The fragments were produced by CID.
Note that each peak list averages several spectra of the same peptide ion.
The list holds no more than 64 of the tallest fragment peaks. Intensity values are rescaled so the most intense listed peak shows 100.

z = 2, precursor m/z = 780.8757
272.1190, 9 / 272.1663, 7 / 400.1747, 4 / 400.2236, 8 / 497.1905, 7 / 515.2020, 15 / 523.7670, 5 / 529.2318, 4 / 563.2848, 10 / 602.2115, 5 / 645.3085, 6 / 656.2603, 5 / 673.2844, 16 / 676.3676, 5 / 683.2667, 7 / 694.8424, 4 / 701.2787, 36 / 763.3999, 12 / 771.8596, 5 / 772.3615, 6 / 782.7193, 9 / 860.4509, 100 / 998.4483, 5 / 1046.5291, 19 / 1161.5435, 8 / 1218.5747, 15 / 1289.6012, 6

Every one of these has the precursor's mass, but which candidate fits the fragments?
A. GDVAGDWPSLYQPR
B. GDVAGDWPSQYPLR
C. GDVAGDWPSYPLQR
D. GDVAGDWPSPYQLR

Answer: A
Ion matches (b and y): 16 for A, 14 for B, 14 for C and 14 for D.

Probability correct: 0.99
Marked peaks:
272.12 → b3
272.17 → y2
400.17 → b5
400.22 → y3
497.19 → b6-H2O
515.20 → b6
523.77 → y8++
563.28 → y4
645.31 → y11++
673.28 → a7
676.37 → y5
683.27 → b7-H2O
694.84 → y12++
701.28 → b7
763.40 → y6
771.86 → precursor-H2O++
772.36 → precursor-H2O++ iso1
860.45 → y7
998.45 → b10
1046.53 → y8
1218.57 → y10